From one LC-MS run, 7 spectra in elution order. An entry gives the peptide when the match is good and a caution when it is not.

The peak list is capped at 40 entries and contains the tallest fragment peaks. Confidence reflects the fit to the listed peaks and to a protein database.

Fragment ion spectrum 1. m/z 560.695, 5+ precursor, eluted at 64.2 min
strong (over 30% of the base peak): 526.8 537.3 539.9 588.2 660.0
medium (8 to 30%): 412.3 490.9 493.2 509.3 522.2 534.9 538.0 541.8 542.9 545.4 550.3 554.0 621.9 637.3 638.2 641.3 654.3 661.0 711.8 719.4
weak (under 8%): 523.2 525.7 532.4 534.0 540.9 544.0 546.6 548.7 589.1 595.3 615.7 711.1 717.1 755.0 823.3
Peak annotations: y6^2 or a4 (412.3) | y4 (522.2) | b15^3 (588.2) | b16^3 (621.9) | y5 (637.3) | y5 13C (638.2) | b6 (654.3) | b17^3 (660.0)
Match: RGILTLKYPIEH(+57.02)GIITNWDDMEK
Assignment confidence: speculative, 15%
Runners-up: (+57.02)-RGILTLKYPIEHGIITNWDDMEK, speculative, 15%; RGILTLK(+57.02)YPIEHGIITNWDDMEK, speculative, 10%; something else, tentative, 60%

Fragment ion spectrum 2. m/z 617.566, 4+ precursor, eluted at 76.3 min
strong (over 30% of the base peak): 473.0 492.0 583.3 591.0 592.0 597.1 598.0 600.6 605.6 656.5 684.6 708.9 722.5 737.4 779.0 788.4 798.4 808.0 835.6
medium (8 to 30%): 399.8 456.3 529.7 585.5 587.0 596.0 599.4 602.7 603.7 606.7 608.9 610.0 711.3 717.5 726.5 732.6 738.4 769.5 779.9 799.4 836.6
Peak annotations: y8^2 (399.8) | y9^2 (456.3) | y5 (583.3) | y15^3 (602.7) | b14^3 (605.6) | y7 (711.3) | b10^2 (722.5) | b11^2 (779.0) | y8 (798.4) | y8 13C (799.4) | b12^2 (835.6)
Match: EERTFH(+57.02)IFYYLLSGAGEHLK
Assignment confidence: speculative, 30%
Runners-up: (+57.02)-EERTFHIFYYLLSGAGEHLK, speculative, 20%; EE(+57.02)RTFHIFYYLLSGAGEHLK, speculative, 10%; E(+57.02)ERTFHIFYYLLSGAGEHLK, speculative, 10%; something else, speculative, 30%

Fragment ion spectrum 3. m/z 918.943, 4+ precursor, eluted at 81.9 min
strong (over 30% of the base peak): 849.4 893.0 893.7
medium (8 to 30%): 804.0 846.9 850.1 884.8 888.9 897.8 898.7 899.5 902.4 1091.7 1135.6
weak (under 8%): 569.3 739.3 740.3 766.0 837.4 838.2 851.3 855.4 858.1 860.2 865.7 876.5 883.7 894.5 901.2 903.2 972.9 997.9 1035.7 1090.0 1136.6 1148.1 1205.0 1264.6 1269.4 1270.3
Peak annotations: y4 (569.3) | y6 (739.3) | b15^2 (898.7) | b19^2 (1091.7) | y10 (1135.6) | y10 13C (1136.6) | b20^2 (1148.1) | y11 (1264.6)
Match: HNADFC(+57.02)YKLPDSVTFEEGALIEPLSVGIYAC(+57.02)R picked at isotope +1
Assignment confidence: tentative, 55%
Runners-up: HN(+0.98)ADFC(+57.02)YKLPDSVTFEEGALIEPLSVGIYAC(+57.02)R, speculative, 10%; something else, speculative, 35%

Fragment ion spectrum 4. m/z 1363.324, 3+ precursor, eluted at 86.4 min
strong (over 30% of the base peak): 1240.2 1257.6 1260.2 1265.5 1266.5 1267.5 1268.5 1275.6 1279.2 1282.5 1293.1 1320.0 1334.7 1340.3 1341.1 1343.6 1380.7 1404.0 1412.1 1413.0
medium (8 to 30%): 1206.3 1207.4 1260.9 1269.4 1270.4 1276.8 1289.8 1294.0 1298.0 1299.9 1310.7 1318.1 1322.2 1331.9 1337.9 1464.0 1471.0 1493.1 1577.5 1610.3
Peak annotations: none made
Match: no reliable match

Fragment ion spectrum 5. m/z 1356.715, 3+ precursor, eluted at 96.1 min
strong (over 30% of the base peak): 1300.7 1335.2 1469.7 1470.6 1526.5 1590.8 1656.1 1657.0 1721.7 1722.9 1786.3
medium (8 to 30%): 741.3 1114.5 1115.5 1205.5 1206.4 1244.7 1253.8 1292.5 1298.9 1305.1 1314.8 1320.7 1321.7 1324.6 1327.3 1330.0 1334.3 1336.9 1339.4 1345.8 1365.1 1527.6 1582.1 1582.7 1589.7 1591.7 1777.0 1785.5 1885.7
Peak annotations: b6-NH3 (741.3) | b9-NH3 (1114.5) | y11 (1205.5) | y11 13C (1206.4) | y12 (1320.7) | b11-NH3 (1339.4) | b12 or y27^2 (1469.7) | y28^2 (1526.5) | b28^2 or y29-NH3^2 (1582.1) | b13 (1582.7) | y15 (1589.7) | y29^2 (1590.8) | y30^2 (1656.1) | y31^2 (1721.7) | y32^2 (1785.5) | y34^2 (1885.7)
Match: (+57.02)-QLTVQMMQNPQILAALQERLDGLVDTPTGYIESLPK
Assignment confidence: speculative, 25%
Runners-up: something else, fair, 75%

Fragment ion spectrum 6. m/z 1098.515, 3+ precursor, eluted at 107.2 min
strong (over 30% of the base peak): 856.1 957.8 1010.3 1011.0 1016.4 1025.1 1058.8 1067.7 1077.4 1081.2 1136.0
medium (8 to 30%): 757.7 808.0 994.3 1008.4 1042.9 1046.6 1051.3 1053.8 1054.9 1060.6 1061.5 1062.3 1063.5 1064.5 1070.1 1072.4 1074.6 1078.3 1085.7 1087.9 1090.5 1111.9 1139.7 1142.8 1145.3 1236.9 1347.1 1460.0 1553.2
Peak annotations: b13^2 (757.7) | b14^2 (808.0) | b16^2 (957.8) | b17^2 (1008.4) | y20^2 (1139.7)
Match: DSTLIMQLLRDNLTLWTSDQQDEEAGEGN picked at isotope +1
Assignment confidence: tentative, 45%
Runners-up: something else, tentative, 55%

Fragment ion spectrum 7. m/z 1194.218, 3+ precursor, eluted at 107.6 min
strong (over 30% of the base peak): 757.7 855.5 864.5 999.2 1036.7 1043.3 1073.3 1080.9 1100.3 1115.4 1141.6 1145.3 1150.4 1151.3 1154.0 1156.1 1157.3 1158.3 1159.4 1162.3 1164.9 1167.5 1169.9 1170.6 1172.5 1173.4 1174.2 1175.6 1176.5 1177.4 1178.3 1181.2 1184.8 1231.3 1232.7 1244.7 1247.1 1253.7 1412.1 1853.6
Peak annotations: none made
Match: unknown

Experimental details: The enzyme used for digestion was trypsin. The fragmentation method was CID. Expect fragment mass errors of up to 0.5 m/z.